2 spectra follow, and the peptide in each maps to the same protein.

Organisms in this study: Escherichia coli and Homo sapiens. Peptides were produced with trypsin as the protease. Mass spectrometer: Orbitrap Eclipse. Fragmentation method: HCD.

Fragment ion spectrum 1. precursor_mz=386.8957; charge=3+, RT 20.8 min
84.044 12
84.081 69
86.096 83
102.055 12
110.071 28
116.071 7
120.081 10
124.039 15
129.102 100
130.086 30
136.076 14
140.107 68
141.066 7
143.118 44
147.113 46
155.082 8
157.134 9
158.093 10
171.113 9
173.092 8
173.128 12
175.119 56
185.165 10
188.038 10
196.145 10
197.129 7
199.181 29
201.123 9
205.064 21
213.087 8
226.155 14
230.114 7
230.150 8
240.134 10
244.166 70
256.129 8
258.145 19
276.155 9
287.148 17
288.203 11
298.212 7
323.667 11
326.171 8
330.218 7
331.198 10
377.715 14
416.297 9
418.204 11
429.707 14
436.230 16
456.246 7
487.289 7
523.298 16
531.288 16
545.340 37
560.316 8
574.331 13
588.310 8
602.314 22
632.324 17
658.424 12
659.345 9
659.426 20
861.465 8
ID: LK(prop)TKENLEK
Probability: 90%
Other possibilities: none
Peak identities: 147.11 [y1] | 276.16 [y2] | 632.32 [y5] | 861.47 [y7] | 523.30 [y8++] | 298.21 [b2] | 129.10 [y1-H2O] | 130.09 [y1-NH3] | 258.15 [y2-H2O] | 84.04 [imm(E-H2O)] | 84.08 [imm(K-NH3)] | 86.10 [imm(L/I)] | 102.06 [imm(E)]

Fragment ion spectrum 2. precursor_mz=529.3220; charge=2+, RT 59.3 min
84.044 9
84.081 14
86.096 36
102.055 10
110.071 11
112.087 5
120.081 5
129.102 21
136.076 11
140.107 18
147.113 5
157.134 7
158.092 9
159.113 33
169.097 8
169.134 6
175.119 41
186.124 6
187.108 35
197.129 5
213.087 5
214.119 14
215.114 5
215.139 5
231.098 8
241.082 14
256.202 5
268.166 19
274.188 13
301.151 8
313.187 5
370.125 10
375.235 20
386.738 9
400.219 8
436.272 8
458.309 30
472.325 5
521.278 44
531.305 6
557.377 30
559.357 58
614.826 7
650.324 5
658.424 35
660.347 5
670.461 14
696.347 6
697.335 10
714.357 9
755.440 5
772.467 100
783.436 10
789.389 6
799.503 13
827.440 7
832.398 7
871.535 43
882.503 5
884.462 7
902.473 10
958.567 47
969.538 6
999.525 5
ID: VSVNVK(prop)TVR
Probability: 90%
Other possibilities: none
Peak identities: 175.12 [y1] | 274.19 [y2] | 375.24 [y3] | 559.36 [y4] | 658.42 [y5] | 772.47 [y6] | 386.74 [y6++] | 871.54 [y7] | 436.27 [y7++] | 958.57 [y8] | 187.11 [b2] | 400.22 [b4] | 158.09 [y1-NH3] | 755.44 [y6-NH3] | 169.10 [b2-H2O] | 268.17 [b3-H2O] | 159.11 [a2] | 186.12 [int(VN-CO)] | 214.12 [int(VN)] | 301.15 [int(SVN)] | 313.19 [int(VNV)] | 112.09 [imm(R-NH3)]

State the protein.
Caveolae-associated protein 1 (CAVIN1, Q6NZI2, Homo sapiens).

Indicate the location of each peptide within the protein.
VSVNVKTVR (117-125), LKTKENLEK (257-265).

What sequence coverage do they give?
Coverage: 18 of 390 residues, 5%.